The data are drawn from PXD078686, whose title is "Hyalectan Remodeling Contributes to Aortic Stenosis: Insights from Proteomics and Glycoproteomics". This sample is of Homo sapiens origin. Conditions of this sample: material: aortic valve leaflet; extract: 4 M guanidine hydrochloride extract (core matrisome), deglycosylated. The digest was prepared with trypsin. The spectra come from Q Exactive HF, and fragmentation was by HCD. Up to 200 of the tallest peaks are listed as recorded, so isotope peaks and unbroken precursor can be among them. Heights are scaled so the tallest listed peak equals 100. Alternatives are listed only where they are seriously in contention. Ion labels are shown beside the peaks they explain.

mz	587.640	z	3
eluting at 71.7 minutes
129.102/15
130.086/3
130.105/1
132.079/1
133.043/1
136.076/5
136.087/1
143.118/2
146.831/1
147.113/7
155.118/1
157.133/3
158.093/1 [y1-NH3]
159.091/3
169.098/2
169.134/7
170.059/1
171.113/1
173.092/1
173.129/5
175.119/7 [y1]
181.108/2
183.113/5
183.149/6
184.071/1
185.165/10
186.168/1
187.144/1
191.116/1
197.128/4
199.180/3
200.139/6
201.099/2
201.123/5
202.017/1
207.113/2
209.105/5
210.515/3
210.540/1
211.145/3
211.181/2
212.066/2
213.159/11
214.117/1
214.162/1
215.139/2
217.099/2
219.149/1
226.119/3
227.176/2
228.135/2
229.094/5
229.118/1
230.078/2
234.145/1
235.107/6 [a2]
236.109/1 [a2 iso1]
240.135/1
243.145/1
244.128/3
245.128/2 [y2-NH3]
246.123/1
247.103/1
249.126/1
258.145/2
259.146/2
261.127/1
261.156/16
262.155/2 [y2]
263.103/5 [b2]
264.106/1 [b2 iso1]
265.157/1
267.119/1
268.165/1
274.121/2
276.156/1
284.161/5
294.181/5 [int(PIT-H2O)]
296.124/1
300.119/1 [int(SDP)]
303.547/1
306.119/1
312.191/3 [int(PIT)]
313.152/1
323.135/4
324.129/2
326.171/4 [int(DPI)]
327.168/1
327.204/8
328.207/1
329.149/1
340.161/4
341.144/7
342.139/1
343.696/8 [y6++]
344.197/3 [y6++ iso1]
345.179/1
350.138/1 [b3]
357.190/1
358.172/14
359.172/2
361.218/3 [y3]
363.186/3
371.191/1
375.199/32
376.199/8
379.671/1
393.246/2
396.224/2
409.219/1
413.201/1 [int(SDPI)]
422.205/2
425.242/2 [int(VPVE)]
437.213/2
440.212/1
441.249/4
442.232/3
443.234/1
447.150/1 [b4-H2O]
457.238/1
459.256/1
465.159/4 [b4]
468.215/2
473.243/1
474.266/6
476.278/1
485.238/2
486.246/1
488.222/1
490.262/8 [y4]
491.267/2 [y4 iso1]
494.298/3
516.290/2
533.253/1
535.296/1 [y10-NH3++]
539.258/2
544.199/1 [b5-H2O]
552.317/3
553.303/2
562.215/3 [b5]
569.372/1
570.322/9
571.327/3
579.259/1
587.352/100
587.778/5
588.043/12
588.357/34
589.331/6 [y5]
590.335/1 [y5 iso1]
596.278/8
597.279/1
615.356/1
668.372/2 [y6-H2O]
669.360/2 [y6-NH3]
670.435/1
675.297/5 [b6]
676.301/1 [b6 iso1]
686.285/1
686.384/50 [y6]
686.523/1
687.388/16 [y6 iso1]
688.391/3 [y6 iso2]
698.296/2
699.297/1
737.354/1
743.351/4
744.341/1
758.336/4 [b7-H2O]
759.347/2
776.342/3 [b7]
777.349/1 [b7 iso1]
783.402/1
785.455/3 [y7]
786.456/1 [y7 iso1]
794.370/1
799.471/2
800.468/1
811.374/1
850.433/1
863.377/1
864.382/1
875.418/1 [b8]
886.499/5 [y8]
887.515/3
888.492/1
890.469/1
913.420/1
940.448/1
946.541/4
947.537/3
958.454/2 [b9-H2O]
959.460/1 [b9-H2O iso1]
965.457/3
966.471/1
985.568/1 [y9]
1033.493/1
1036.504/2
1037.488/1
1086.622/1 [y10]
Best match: FDSDPITVTVPVEVSR, probability 99%
Monoisotopic mass: 1759.8992 Da | Intensity explained: 25% | Bond coverage: 14 of 15 | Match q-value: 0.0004 | Protein: Clusterin (CLU, P10909) | Protein's organism: Homo sapiens | Observed mass: 1759.898 Da | Termini: one end was not made by the enzyme | Residues whose order the peaks leave open: F1-D2